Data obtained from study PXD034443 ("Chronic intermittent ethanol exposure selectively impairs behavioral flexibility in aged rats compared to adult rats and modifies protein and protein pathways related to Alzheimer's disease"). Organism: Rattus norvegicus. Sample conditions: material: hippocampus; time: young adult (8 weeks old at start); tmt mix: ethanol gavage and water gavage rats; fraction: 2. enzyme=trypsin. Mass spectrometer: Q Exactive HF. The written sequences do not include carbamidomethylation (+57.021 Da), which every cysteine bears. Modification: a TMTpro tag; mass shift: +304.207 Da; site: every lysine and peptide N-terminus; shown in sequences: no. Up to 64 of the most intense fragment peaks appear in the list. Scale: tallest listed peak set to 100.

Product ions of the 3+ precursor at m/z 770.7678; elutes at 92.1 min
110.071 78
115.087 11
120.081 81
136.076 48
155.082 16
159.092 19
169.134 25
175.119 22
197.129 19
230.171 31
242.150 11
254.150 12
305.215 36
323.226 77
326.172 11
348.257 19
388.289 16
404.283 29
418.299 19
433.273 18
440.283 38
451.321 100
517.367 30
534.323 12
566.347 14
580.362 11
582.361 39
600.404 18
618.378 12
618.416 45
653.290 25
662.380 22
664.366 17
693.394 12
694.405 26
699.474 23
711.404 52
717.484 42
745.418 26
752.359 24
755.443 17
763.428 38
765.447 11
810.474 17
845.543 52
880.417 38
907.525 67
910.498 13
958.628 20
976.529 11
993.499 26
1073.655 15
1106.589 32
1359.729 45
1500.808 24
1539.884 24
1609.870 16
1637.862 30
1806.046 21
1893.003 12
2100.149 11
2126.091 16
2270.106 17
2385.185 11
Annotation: 451.321 y1 +K; 582.361 y2 +M; 711.404 y3 +E; 810.474 y4 +V; 907.525 y5 +P; 404.283 b1 +V; 517.367 b2 +I; 618.416 b3 +T; 717.484 b4 +V; 845.543 b5 +Q; 958.628 b6 +L; 1073.655 b7 +D; 693.394 y3-18; 600.404 b3-18; 699.474 b4-18; 326.172 int. PVE; 305.215 tag ion
Interpretation: VITVQLDENSPVEMK
Certainty: confident, 99%
Bonds covered: 12 of 14 | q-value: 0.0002 | Precursor neutral mass: 2309.282 Da | Order taken from the database: E8-S10